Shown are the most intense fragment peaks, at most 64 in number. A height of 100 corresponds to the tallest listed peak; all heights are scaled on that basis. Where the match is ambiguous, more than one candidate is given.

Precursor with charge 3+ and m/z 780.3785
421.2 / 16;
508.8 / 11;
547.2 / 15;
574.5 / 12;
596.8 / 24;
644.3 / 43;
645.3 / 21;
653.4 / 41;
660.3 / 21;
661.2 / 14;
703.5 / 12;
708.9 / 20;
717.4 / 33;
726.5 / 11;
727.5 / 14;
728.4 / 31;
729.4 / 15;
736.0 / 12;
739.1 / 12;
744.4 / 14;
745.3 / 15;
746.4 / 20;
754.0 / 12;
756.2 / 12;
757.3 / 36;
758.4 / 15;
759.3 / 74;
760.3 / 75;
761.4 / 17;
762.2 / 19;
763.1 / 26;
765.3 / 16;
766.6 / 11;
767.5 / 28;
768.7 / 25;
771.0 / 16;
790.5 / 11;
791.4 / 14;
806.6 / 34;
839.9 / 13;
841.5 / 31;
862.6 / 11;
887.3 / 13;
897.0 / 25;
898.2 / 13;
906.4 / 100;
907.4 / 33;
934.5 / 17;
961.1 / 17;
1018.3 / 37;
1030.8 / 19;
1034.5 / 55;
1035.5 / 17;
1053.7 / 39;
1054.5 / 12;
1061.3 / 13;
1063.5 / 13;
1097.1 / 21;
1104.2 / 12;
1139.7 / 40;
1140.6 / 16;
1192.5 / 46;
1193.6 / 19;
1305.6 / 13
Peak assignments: 644.3 (y_6), 759.3 (y_7 +D), 906.4 (y_8 +F), 1034.5 (y_9 +Q), 574.5 (y_10 2+ +L), 703.5 (y_12 2+ +EE), 839.9 (y_14 2+ +LC(cam)), 961.1 (y_16 2+ +QN), 934.5 (b_8), 1063.5 (b_9 +E), 1192.5 (b_10 +E), 596.8 (b_10 2+), 1305.6 (b_11 +L), 653.4 (b_11 2+), 717.4 (b_12 2+ +Q), 1018.3 (b_17 2+), 1053.7 (b_18 2+ +A), 1097.1 (b_19 2+ +S), 757.3 (b_7-NH3), 746.4 (a_7), 547.2 (b_5 or y_5), 897.0 (y_15 2+ or b_15 2+), 645.3 (y_6 iso1), 758.4 (b_7-NH3 iso1), 907.4 (y_8 iso1), 1193.6 (b_10 iso1)
Sequences that fit:
1. ASFLQNLC(cam)EELQFDPELASK, 99%
Molecular formula: C103H159N25O35S
Cleavages seen: 12 of 19
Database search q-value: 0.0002
Residues the ladder does not order: A1-L4, Q5-N6, L7-C8, P15-L17

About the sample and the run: For digestion, trypsin was used. Fragmentation | CID. Low-resolution MS/MS; allow 0.5 m/z on fragment masses.